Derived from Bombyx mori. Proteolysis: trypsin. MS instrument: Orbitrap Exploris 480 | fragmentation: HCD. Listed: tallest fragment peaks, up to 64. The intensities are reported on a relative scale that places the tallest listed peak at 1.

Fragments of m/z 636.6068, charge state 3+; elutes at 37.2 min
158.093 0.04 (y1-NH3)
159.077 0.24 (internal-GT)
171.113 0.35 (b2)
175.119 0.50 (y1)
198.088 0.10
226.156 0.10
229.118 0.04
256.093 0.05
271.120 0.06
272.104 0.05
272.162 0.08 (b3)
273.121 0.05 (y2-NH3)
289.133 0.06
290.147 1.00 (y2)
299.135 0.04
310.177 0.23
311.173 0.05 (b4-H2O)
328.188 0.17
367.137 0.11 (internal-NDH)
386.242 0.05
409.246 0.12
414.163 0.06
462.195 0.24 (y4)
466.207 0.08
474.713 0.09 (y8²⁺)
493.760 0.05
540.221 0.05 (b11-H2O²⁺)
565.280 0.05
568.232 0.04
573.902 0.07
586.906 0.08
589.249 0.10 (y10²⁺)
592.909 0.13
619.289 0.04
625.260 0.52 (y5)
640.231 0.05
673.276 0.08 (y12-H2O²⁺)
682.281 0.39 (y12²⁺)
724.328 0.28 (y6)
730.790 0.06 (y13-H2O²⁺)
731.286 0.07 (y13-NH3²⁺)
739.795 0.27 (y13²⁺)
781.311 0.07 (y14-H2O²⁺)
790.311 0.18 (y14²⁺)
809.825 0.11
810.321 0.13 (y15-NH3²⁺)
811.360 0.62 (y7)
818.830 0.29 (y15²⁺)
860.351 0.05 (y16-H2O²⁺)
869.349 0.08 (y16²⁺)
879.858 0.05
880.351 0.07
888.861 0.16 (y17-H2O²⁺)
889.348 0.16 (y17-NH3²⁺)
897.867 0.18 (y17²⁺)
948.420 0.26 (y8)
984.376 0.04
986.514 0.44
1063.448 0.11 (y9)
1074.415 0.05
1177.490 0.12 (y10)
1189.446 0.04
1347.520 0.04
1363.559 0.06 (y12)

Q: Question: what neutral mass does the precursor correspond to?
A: 1906.799 Da [(m/z − 1.00728) × 3].

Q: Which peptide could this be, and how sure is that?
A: LGTGTDGENDHSVYGDDR
Probability: 99%

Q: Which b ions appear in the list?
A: b2 and b3.

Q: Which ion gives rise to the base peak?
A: The peak at m/z 290.147 is y2: the last 2 residues (DR), charge 1+.

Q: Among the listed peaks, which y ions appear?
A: y1, y2, y4, y5, y6, y7, y8, y9, y10, y12, y13, y14, y15, y16 and y17.